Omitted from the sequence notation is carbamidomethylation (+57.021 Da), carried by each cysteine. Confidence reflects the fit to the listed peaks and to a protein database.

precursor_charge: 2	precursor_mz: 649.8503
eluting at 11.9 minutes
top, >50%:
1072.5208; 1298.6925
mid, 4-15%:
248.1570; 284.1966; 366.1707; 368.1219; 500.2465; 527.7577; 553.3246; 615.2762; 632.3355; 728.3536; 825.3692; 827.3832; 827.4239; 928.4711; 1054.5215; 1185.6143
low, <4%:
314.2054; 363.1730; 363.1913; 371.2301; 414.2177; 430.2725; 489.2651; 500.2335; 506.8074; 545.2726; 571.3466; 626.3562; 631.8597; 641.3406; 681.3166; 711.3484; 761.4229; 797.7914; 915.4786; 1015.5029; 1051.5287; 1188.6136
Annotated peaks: [(248.1570, "y2"), (363.1913, "y3"), (500.2465, "y4"), (615.2762, "y5"), (728.3536, "y6"), (827.4239, "y7"), (414.2177, "y7++"), (928.4711, "y8"), (1015.5029, "y9"), (1072.5208, "y10"), (1185.6143, "y11"), (284.1966, "b3"), (371.2301, "b4"), (571.3466, "b6"), (1051.5287, "b10"), (1054.5215, "y10-H2O"), (527.7577, "y10-H2O++"), (553.3246, "b6-H2O"), (641.3406, "precursor-NH3++"), (1298.6925, "precursor"), (314.2054, "internal TVI"), (368.1219, "internal DHD")]
First choice: LIGSTVIDHDTK - 0.99
Mods: none; Elemental formula: C56H95N15O20; Precursor mass error: -1.3 ppm; Cleavages seen: 10 of 11; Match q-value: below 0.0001; Protein match: Bypass of stop codon protein 2 (BSC2, Q05611); Residues the ladder does not order: T11-K12

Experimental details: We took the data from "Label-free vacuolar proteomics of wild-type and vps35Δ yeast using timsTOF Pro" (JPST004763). The origin of the sample is Saccharomyces cerevisiae. Experimental condition: strain: BY4741; material: isolated vacuoles; genotype: wild type; time: stationary phase. The proteins underwent trypsin digestion. Recorded on timsTOF Pro.